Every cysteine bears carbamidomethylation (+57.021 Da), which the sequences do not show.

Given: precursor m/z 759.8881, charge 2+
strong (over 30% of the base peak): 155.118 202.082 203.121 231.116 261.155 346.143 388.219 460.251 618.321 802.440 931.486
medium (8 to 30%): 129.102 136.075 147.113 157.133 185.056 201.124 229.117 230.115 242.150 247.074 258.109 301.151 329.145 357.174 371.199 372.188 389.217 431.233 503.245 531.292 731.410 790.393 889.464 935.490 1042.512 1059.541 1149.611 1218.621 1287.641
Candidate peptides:
  SNVTDLVSSIDPSGK (confidence 99%)
Mods: none
Theoretical neutral mass: 1517.7573 Da
Precursor mass error: +2.8 ppm
Backbone bonds with an ion: 7 of 14
Observed mass: 1517.762 Da
Residues the ladder does not order: S1-N2, T4-L6, S8-I10, P12-G14
Annotated peaks: 129.102: y1-H2O, 147.113: y1, 185.056: b2-NH3, 202.082: b2, 301.151: b3, 388.219: y4, 503.245: y5, 790.393: y8, 889.464: y9, 1218.621: y12
Likely interfering peptide: VMDLQEALSAAQNK (2+, m/z 759.39): 231.116: b2, 261.155: y2, 346.143: b3, 389.217: y3, 460.251: y4, 531.292: y5, 618.321: y6, 802.440: y8, 931.486: y9, 1059.541: y10

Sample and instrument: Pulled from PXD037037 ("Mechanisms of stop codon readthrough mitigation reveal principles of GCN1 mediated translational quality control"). Organisms in this study: Caenorhabditis elegans and Homo sapiens. Digest: trypsin. MS/MS on Q Exactive HF, fragmentation by HCD.